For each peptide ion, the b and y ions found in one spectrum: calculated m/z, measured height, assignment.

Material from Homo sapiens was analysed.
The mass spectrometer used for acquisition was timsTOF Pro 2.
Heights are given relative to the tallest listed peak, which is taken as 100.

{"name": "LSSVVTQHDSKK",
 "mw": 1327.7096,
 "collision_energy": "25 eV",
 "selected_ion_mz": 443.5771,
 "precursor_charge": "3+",
 "mz": [201.123, 275.208, 307.666, 362.240, 387.224, 422.220, 471.754, 477.267, 521.288, 564.804, 587.340, 608.320, 614.326, 742.384, 843.432, 942.500, 1041.569],
 "rel_int": [23, 15, 12, 42, 11, 56, 33, 11, 42, 36, 7, 100, 67, 13, 52, 26, 19],
 "ion": ["b2", "y2", "y5 2+", "y3", "b4", "y7 2+", "y8 2+", "y4", "y9 2+", "y10 2+", "b6", "y11 2+", "y5", "y6", "y7", "y8", "y9"]}

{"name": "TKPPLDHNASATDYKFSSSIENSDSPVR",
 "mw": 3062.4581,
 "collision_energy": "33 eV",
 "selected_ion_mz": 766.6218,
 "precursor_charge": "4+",
 "mz": [371.240, 452.212, 573.299, 660.331, 712.836, 774.374, 789.425, 903.417, 1016.501, 1081.006, 1277.597, 1303.604, 1424.665],
 "rel_int": [85, 100, 30, 11, 41, 35, 24, 46, 10, 23, 25, 13, 11],
 "ion": ["y3", "y8 2+", "y5", "y6", "y13 2+", "y7", "b7", "y8", "y9", "y20 2+", "y12", "b24 2+", "y13"]}

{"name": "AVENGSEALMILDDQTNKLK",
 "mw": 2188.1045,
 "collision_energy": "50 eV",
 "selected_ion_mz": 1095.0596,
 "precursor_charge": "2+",
 "mz": [731.441, 758.332, 846.468, 871.416, 961.495, 1002.456, 1074.579, 1187.663, 1228.624, 1318.703, 1343.651, 1431.788],
 "rel_int": [31, 64, 45, 32, 39, 100, 31, 14, 99, 66, 14, 31],
 "ion": ["y6", "b8", "y7", "b9", "y8", "b10", "y9", "y10", "b12", "y11", "b13", "y12"]}

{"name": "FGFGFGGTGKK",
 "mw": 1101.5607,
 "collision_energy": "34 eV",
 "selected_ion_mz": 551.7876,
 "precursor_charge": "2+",
 "mz": [332.229, 433.277, 490.298, 547.320, 694.388, 751.410, 898.478, 955.500],
 "rel_int": [45, 35, 25, 59, 42, 100, 9, 42],
 "ion": ["y3", "y4", "y5", "y6", "y7", "y8", "y9", "y10"]}

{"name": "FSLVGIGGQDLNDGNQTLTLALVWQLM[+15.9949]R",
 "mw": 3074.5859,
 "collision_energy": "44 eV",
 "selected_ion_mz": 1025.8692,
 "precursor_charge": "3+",
 "mz": [322.154, 435.238, 504.282, 563.297, 749.376, 961.529, 1087.578],
 "rel_int": [74, 100, 46, 38, 20, 90, 16],
 "ion": ["y2", "y3", "b5", "y4", "y5", "y7", "b11"]}

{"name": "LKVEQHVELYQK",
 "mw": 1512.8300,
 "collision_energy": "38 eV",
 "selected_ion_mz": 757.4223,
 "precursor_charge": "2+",
 "mz": [341.255, 438.235, 551.319, 598.356, 680.361, 735.415, 779.430, 834.483, 916.489, 963.526, 1173.590, 1239.673, 1272.658],
 "rel_int": [34, 28, 57, 29, 29, 38, 54, 13, 50, 61, 53, 32, 100],
 "ion": ["b3", "y3", "y4", "b5", "y5", "b6", "y6", "b7", "y7", "b8", "y9", "b10", "y10"]}

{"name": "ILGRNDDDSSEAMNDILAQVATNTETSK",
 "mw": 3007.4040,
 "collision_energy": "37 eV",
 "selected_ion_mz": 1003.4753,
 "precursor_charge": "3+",
 "mz": [234.145, 335.193, 464.235, 539.772, 565.283, 601.768, 679.326, 688.375, 780.373, 817.342, 851.411, 873.884, 899.422, 930.426, 950.479, 1029.974, 1073.486, 1078.537, 1079.508, 1115.026, 1149.575, 1262.659, 1391.625, 1404.606, 1633.676],
 "rel_int": [57, 47, 50, 41, 32, 33, 27, 17, 20, 100, 33, 18, 8, 58, 34, 27, 8, 10, 47, 8, 8, 9, 23, 21, 18],
 "ion": ["y2", "y3", "y4", "y10 2+", "y5", "b11 2+", "y6", "y13 2+", "y7", "b15 2+", "y8", "b16 2+", "b8", "b17 2+", "y9", "b19 2+", "b10", "y10", "b20 2+", "b21 2+", "y11", "y12", "y26 2+", "b13", "b15"]}

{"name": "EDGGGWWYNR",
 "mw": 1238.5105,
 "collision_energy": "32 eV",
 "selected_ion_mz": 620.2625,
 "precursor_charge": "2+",
 "mz": [245.077, 289.162, 416.141, 452.225, 602.221, 638.305, 824.384, 881.405, 938.427, 995.448, 1110.475],
 "rel_int": [8, 20, 14, 60, 41, 100, 13, 40, 7, 38, 7],
 "ion": ["b2", "y2", "b5", "y3", "b6", "y4", "y5", "y6", "y7", "y8", "y9"]}